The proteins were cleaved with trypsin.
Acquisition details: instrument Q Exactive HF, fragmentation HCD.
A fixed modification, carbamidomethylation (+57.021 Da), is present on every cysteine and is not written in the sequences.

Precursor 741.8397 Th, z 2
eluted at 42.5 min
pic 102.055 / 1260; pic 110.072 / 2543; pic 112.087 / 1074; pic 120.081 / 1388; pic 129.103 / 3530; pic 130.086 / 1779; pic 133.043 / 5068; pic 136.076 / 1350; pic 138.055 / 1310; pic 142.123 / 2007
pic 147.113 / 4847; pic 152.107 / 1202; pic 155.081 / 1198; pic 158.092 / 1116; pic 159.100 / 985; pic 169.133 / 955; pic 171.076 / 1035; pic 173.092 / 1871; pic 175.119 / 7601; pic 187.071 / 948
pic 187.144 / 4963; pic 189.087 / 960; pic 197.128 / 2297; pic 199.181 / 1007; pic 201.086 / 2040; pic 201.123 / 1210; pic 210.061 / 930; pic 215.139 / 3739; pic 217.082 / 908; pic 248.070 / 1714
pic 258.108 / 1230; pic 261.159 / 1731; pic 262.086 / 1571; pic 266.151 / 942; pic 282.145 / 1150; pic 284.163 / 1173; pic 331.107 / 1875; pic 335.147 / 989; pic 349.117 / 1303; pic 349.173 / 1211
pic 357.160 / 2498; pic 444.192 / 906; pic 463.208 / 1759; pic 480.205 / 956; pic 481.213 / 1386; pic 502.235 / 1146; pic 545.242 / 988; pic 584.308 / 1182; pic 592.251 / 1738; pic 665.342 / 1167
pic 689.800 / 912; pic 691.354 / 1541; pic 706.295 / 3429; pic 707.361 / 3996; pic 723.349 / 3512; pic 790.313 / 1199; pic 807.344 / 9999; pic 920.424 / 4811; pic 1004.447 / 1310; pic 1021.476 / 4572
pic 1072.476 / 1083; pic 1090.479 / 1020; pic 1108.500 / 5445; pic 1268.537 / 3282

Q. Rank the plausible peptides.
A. LTCSTITNEQCR
Confidence: 99%
Next best: -

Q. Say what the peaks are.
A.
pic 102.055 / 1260 immonium E; pic 110.072 / 2543 none; pic 112.087 / 1074 immonium R-NH3; pic 120.081 / 1388 none; pic 129.103 / 3530 none; pic 130.086 / 1779 none; pic 133.043 / 5068 immonium C(cam); pic 136.076 / 1350 none; pic 138.055 / 1310 none; pic 142.123 / 2007 none
pic 147.113 / 4847 none; pic 152.107 / 1202 none; pic 155.081 / 1198 none; pic 158.092 / 1116 y1-NH3; pic 159.100 / 985 none; pic 169.133 / 955 none; pic 171.076 / 1035 int(ST-H2O); pic 173.092 / 1871 none; pic 175.119 / 7601 y1; pic 187.071 / 948 none
pic 187.144 / 4963 a2; pic 189.087 / 960 int(ST); pic 197.128 / 2297 b2-H2O; pic 199.181 / 1007 none; pic 201.086 / 2040 none; pic 201.123 / 1210 none; pic 210.061 / 930 none; pic 215.139 / 3739 b2; pic 217.082 / 908 none; pic 248.070 / 1714 int(CS)
pic 258.108 / 1230 int(EQ); pic 261.159 / 1731 none; pic 262.086 / 1571 int(TC); pic 266.151 / 942 none; pic 282.145 / 1150 none; pic 284.163 / 1173 none; pic 331.107 / 1875 int(TCS-H2O); pic 335.147 / 989 y2; pic 349.117 / 1303 int(TCS); pic 349.173 / 1211 none
pic 357.160 / 2498 b3-H2O; pic 444.192 / 906 b4-H2O; pic 463.208 / 1759 y3; pic 480.205 / 956 none; pic 481.213 / 1386 none; pic 502.235 / 1146 y8-H2O++; pic 545.242 / 988 b5-H2O; pic 584.308 / 1182 none; pic 592.251 / 1738 y4; pic 665.342 / 1167 none
pic 689.800 / 912 none; pic 691.354 / 1541 none; pic 706.295 / 3429 y5; pic 707.361 / 3996 none; pic 723.349 / 3512 none; pic 790.313 / 1199 y6-NH3; pic 807.344 / 9999 y6; pic 920.424 / 4811 y7; pic 1004.447 / 1310 y8-NH3; pic 1021.476 / 4572 y8
pic 1072.476 / 1083 none; pic 1090.479 / 1020 none; pic 1108.500 / 5445 y9; pic 1268.537 / 3282 y10

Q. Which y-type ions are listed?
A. y1, y2, y3, y4, y5, y6, y7, y8, y9 and y10.